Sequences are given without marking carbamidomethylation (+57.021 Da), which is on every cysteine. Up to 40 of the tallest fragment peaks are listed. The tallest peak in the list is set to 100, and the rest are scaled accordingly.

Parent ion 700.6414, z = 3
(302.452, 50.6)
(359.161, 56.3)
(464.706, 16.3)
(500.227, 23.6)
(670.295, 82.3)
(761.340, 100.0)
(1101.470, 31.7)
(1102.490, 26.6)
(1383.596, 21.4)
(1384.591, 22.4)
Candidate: RRECDNPAPQN[+0.9840]GGASCPGR
Certainty: 55%
Measured neutral mass: 2098.902 Da
Fragment matches:
- 761.340: y8
- 1101.470: y11 +PQN[+0.9840]
- 1383.596: y14 +NPA
- 359.161: b5²⁺
- 464.706: b7²⁺ +NP
- 500.227: b8²⁺ +A
- 670.295: b11²⁺ +PQN[+0.9840]
- 1384.591: y14 M+1

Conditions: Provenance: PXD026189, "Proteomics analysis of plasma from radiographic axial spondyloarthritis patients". Sample organism: Homo sapiens. The sample: material: depleted plasma; time: baseline; treatment: none (pre-treatment); clinical group: axial spondyloarthritis, non-responder. The digesting enzyme was trypsin. Mass spectrometer: Q Exactive HF.